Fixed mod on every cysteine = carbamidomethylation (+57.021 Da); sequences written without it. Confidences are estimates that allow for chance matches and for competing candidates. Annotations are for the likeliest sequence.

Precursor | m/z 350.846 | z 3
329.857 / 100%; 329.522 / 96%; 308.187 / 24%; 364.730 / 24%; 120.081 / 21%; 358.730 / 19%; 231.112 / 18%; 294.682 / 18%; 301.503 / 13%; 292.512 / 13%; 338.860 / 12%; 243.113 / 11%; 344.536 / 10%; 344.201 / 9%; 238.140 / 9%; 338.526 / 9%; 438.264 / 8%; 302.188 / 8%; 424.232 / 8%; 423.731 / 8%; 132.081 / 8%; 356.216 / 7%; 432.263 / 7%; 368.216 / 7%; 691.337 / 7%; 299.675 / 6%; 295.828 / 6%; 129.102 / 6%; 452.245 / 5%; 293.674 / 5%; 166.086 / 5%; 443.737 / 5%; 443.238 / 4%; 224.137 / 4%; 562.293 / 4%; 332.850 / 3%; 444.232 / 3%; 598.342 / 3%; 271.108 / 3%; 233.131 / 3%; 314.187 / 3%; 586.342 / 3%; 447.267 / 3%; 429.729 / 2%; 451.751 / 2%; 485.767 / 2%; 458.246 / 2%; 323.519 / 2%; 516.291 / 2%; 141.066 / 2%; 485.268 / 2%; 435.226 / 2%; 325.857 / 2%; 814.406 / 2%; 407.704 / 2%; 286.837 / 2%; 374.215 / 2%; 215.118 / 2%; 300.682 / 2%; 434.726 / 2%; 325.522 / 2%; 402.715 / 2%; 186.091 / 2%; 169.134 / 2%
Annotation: y4 (447.267), y4^2 (224.137), y5 (562.293), y6 (691.337), y7^2 (402.715), y1-H2O (129.102)
Top hit: VM[+15.9949]LEDGRSK
How sure: very likely
Modifications: oxidation on M2 | Explained intensity: 4% | Source protein: Polyadenylate-binding protein (LOC113496349, A0A7E5VT50)

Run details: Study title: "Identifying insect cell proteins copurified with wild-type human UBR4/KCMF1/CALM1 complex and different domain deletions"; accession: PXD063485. Biological source: Trichoplusia ni. Sample details: strain: High Five cells; material: purified recombinant human UBR4/KCMF1/CALM1 complex with copurified insect proteins; extract: HisTrap affinity and size-exclusion purification. Protease for the digest: trypsin. For these measurements the instrument was Orbitrap Exploris 480 and fragmentation was done by HCD.